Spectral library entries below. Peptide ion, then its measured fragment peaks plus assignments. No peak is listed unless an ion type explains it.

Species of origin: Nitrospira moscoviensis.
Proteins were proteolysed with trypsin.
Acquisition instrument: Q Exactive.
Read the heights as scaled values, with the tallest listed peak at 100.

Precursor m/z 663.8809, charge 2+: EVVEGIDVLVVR
102.055 25 a1
175.119 30 y1
201.123 99 a2
229.117 100 b2
286.139 23 int(VEG)
310.176 17 b3-H2O
496.238 21 b5-H2O
585.404 38 y5
700.428 52 y6
870.540 65 y8
999.566 46 y9
1098.629 26 y10
Match probability: 0.99

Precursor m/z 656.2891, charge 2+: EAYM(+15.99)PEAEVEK
129.102 15 y1-H2O
130.086 16 y1-NH3
136.075 100 Y immonium
147.112 17 y1
173.092 18 a2
183.075 12 b2-H2O
201.086 32 b2
227.102 20 int(PE)
276.155 17 y2
346.138 21 b3-H2O
364.147 13 b3
427.181 24 int(PEAE)
575.294 15 y5
801.393 72 y7
Match probability: 0.99

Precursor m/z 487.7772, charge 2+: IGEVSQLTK
72.081 59 V immonium
74.060 2 T immonium
84.045 3 E-H2O immonium
84.081 7 K-NH3 immonium
86.097 100 L/I immonium
101.071 3 Q immonium
102.055 6 E immonium
129.102 12 y1-H2O
130.086 3 y1-NH3
143.117 54 a2
147.112 7 y1
171.112 41 b2
187.070 3 int(GE)
216.097 4 int(SQ)
242.149 1 int(QL)
248.159 5 y2
286.139 3 int(GEV)
297.153 1 int(VSQ-H2O)
300.154 4 b3
315.165 2 int(VSQ)
329.181 2 int(SQL)
361.243 4 y3
576.332 9 y5
675.399 6 y6
861.463 14 y8
Match probability: 0.99

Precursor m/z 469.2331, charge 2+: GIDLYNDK
84.081 5 K-NH3 immonium
86.097 30 L/I immonium
129.102 6 y1-H2O
130.086 2 y1-NH3
136.075 14 Y immonium
143.117 100 a2
147.112 6 y1
171.112 17 b2
201.122 9 int(ID-CO)
229.117 7 int(ID)
244.129 2 y2-H2O
249.158 1 int(LY-CO)
262.138 9 y2
277.154 1 int(LY)
278.112 3 int(YN)
286.138 8 b3
359.153 5 y3-NH3
376.180 12 y3
392.177 2 int(DLY)
393.138 4 int(YND)
522.216 2 y4-NH3
539.243 10 y4
652.326 4 y5
750.326 1 y6-NH3
767.353 10 y6
Match probability: 0.99

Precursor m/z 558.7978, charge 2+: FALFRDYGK
84.082 38 K-NH3 immonium
86.097 100 L/I immonium
88.040 3 D immonium
112.088 4 R-NH3 immonium
120.081 68 F immonium
129.103 50 y1-H2O
130.087 15 y1-NH3
136.076 14 Y immonium
147.113 20 y1
157.134 13 int(AL-CO)
185.129 10 int(AL)
186.125 4 y2-H2O
187.108 3 y2-NH3
191.118 16 a2
204.134 7 y2
219.113 12 b2
367.201 5 y3
750.399 6 b6
785.397 7 y6
898.475 8 y7
969.514 4 y8
Match probability: 0.99